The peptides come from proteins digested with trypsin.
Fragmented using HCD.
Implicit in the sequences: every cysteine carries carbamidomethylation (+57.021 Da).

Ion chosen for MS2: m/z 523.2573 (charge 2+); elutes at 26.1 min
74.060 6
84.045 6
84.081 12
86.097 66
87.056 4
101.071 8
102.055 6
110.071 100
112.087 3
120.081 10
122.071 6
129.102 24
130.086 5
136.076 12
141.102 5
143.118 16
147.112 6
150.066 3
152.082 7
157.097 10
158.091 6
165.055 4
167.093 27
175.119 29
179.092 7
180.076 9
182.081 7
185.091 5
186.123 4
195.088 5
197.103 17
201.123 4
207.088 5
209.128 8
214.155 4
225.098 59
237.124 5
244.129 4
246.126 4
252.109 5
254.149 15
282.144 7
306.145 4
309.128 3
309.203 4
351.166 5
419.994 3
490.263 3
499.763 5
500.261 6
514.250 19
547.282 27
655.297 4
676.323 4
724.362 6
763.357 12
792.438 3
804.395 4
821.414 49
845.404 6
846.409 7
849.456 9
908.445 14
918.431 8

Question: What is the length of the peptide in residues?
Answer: 9 residues long.

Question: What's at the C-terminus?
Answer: The residue is arginine (R).

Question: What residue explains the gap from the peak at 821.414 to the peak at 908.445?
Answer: Measured gap 87.031 versus residue mass 87.032: a match to serine (S).

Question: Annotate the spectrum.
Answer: Imm-H = 110.071, b2 = 225.098, y7 = 821.414, y1 = 175.119, precursor-H2O 2+ = 514.250, a2 = 197.103, y8 = 908.445, int SP-CO = 157.097, Imm-F = 120.081, Imm-E-H2O = 84.045, y6 = 724.362, y1-NH3 = 158.091, Imm-E = 102.055, b2-H2O = 207.088, int SP = 185.091, y7-NH3 = 804.395, Imm-R-NH3 = 112.087, y4 = 490.263

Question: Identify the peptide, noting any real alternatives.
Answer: HSPSFSVER 99%